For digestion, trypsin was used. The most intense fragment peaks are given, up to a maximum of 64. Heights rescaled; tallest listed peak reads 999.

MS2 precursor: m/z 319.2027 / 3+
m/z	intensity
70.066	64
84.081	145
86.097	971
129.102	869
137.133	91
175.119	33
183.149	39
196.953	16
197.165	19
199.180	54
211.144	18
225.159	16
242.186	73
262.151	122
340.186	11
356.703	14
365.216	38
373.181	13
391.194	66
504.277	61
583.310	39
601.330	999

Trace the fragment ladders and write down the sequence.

The neutral mass calculated from the precursor m/z 319.2027 and charge 3+ is 954.586 Da.

y ladder as read from the C-terminus, with water plus a proton (19.018) as the base:
y1 175.119: +156.101 = R
y2 262.151: +87.032 = S
y3 391.194: +129.043 = E
y4 504.277: +113.083 = L/I
y5 601.330: +97.053 = P
Subtracting the last y ion from MH+: 354.26 = residues not identified by this step

Reading, N- to C-terminus: [354.26 Da]PLESR (unresolved stretches are given as masses). L stands for leucine or isoleucine, which have the same mass.

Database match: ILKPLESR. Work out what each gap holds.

354.26 Da is ILK, whose residues add up to 354.263.
Whole peptide: calculated 954.586 Da, measured 954.586.

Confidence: 99%
Peak annotations: 601.330: y5, 86.097: L/I immonium, 84.081: K-17 immonium, 262.151: y2, 242.186: int. LK, 391.194: y3, 70.066: P immonium, 504.277: y4, 199.180: a2, 183.149: int. PL-28, 365.216: y6^2+, 175.119: y1, 211.144: int. PL, 356.703: y6-17^2+, 373.181: y3-18, 340.186: int. PLE